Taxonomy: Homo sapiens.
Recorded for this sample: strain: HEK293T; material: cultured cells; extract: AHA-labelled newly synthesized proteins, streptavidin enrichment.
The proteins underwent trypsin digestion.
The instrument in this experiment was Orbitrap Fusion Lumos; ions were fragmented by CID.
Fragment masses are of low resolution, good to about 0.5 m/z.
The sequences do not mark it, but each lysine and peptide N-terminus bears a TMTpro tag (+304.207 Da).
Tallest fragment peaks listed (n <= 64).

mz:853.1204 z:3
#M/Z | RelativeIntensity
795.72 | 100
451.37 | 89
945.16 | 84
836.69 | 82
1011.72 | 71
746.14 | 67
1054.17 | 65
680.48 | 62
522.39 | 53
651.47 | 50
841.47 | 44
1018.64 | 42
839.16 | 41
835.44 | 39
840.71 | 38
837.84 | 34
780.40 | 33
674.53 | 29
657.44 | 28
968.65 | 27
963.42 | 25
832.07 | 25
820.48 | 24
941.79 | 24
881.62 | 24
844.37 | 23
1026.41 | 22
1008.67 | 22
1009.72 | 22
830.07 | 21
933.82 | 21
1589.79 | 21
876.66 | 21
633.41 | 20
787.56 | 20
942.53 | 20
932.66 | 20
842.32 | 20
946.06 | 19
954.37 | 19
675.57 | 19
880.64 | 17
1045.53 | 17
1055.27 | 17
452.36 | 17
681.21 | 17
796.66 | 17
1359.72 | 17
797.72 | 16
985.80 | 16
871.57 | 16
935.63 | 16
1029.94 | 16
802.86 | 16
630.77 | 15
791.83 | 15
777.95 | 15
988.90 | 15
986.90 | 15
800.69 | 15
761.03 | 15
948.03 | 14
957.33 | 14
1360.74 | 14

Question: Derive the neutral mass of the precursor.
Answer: Take the m/z, subtract 1.00728, multiply what remains by 3, and you get 2556.339 Da.

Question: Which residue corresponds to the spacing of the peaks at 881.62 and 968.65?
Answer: The spacing of 87.03 matches serine (S), whose residue mass is 87.03.

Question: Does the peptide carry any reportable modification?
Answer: Nope.

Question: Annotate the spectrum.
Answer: y1 +K 451.37 | y2 +A 522.39 | y3 +E 651.47 | y4 +E 780.40 | y5 +T 881.62 | y6 +S 968.65 | y12++ 835.44 | b8++ 630.77 | b9 +V 1359.72 | b9++ 680.48 | b10++ +M 746.14 | b11 +V 1589.79 | b11++ 795.72 | b12++ +S 839.16 | b14++ +TE 954.37 | b16++ +EA 1054.17 | y3-H2O 633.41 | b5-H2O 871.57 | b12-H2O++ 830.07 | b13-H2O++ 880.64 | b14-H2O++ 945.16 | b6 or b15++ 1018.64 | y1 M+1 452.36 | b9 M+1 1360.74

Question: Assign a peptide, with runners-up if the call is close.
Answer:
#1 NWLGNEIEVMVSTEEAK, probability 0.99